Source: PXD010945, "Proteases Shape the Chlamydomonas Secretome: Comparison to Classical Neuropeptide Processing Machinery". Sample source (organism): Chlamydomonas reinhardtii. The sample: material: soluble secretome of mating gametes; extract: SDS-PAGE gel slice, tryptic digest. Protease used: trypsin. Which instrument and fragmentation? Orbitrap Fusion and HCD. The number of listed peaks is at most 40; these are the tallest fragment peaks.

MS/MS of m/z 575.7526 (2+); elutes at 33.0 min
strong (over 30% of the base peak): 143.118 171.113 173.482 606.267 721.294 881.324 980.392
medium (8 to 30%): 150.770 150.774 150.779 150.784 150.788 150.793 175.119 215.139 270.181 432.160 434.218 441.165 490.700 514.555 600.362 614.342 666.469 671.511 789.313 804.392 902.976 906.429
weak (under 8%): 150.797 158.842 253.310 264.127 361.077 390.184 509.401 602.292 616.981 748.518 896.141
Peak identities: 175.119 is y(1); 434.218 is y(3); 606.267 is y(5); 721.294 is y(6); 881.324 is y(7); 441.165 is y(7)(2+); 980.392 is y(8); 490.700 is y(8)(2+); 171.113 is b(2); 270.181 is b(3); 432.160 is y(7)-H2O(2+); 143.118 is a(2)
Peptide matches: {"AVVC[+57.0215]DGDVC[+57.0215]R": 0.99}
Modified residues: carbamidomethylation on C4 and carbamidomethylation on C9
Formula: C44H75N15O17S2
Calculated mass: 1149.4907 Da
Error: -0.0 ppm
Bonds covered: 6 of 9
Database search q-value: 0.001
Protein: Thioredoxin domain-containing protein (CHLRE_02g093750v5, A0A2K3E1G0)
Protein positions: 4-13
Measured neutral mass: 1149.491 Da
Order not fixed by the main ion series: A1-V2, G6-D7, V8-C9